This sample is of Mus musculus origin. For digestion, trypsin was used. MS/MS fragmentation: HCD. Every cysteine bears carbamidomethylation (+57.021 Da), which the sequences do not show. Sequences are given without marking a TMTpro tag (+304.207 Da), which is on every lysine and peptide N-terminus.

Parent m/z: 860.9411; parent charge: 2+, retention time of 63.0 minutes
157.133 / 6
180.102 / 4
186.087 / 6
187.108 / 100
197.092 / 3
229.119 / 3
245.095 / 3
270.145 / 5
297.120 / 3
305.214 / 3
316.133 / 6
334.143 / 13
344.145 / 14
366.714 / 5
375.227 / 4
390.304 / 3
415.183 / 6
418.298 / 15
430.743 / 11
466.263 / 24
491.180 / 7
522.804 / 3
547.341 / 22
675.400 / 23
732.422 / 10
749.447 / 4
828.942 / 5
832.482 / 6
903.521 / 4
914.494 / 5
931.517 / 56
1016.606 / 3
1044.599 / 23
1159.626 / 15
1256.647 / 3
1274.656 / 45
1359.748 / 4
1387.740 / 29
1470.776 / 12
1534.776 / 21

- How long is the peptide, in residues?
  A total of 13 residues.

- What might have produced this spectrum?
  #1 LEQGQAIDDLM(ox)PA: 0.99

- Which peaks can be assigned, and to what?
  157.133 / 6 unknown
180.102 / 4 unknown
186.087 / 6 int(QG)
187.108 / 100 y2
197.092 / 3 unknown
229.119 / 3 int(ID)
245.095 / 3 int(M(ox)P)
270.145 / 5 y3-CH4SO
297.120 / 3 unknown
305.214 / 3 cleaved tag
316.133 / 6 y3-H2O
334.143 / 13 y3
344.145 / 14 int(IDD)
366.714 / 5 unknown
375.227 / 4 unknown
390.304 / 3 a1
415.183 / 6 int(AIDD)
418.298 / 15 b1
430.743 / 11 unknown
466.263 / 24 unknown
491.180 / 7 int(DDLM(ox))
522.804 / 3 unknown
547.341 / 22 b2
675.400 / 23 b3
732.422 / 10 b4
749.447 / 4 unknown
828.942 / 5 precursor-CH4SO(2+)
832.482 / 6 unknown
903.521 / 4 a6
914.494 / 5 b6-NH3
931.517 / 56 b6
1016.606 / 3 a7
1044.599 / 23 b7
1159.626 / 15 b8
1256.647 / 3 b9-H2O
1274.656 / 45 b9
1359.748 / 4 a10
1387.740 / 29 b10
1470.776 / 12 b11-CH4SO
1534.776 / 21 b11

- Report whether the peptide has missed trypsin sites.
  No site was missed.

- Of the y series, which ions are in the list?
  y2 and y3.

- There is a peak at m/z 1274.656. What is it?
  m/z 1274.656: b9, the first 9 residues (LEQGQAIDD), charge 1+.